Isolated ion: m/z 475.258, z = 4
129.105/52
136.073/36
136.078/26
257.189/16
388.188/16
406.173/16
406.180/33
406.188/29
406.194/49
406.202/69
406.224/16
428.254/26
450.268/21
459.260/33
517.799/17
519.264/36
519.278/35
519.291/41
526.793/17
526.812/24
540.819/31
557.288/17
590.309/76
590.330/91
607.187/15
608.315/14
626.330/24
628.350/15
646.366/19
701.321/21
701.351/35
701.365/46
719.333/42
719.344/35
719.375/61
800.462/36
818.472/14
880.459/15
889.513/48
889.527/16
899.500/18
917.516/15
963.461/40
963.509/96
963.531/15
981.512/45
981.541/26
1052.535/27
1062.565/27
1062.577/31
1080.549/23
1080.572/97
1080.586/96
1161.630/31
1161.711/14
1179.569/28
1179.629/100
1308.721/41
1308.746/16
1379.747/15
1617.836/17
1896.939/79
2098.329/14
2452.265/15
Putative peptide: RVKDFATVYVEAIKDSG - 99%
Monoisotopic mass: 1896.9945 Da | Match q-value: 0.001 | Protein: Apolipoprotein A-I (APOA1, P15497) | Precursor neutral mass: 1897.003 Da | Order not shown by the fragments: R1-F5, A6-T7, K14-S16
Peak labels: 136.078 -> imm Y, 388.188 -> y4-H2O, 406.194 -> y4, 428.254 -> internal-AIKD, 450.268 -> b8-H2O++, 459.260 -> b8++, 519.278 -> y5, 590.309 -> y6, 590.330 -> b10++, 608.315 -> b16+++, 628.350 -> b5-H2O, 646.366 -> b5, 701.351 -> y7-H2O, 719.344 -> y7, 800.462 -> b7-H2O, 818.472 -> b7, 889.527 -> a8, 899.500 -> b8-H2O, 917.516 -> b8, 963.461 -> y9-H2O, 981.512 -> y9, 1062.565 -> y10-H2O, 1062.577 -> b9-H2O, 1080.549 -> y10, 1080.586 -> b9, 1161.630 -> b10-H2O, 1179.629 -> b10, 1308.721 -> b11, 1379.747 -> b12

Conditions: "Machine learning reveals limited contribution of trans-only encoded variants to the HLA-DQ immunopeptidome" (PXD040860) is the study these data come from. Sample from Homo sapiens. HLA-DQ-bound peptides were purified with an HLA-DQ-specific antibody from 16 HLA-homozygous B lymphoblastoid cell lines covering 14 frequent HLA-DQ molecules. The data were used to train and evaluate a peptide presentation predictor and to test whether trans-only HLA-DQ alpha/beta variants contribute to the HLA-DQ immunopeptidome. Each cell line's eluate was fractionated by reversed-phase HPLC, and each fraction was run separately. Conditions of this sample: run type: fraction series; strain: IHW09075; material: HLA-homozygous B lymphoblastoid cells; medium: RPMI with 15% fetal bovine serum and sodium pyruvate; extract: HLA-DQ-bound peptides (SPVL3 antibody affinity eluate); fraction: RP-HPLC fraction 23. The peptides went into the measurement without being digested by a protease. The instrument was TripleTOF 5600.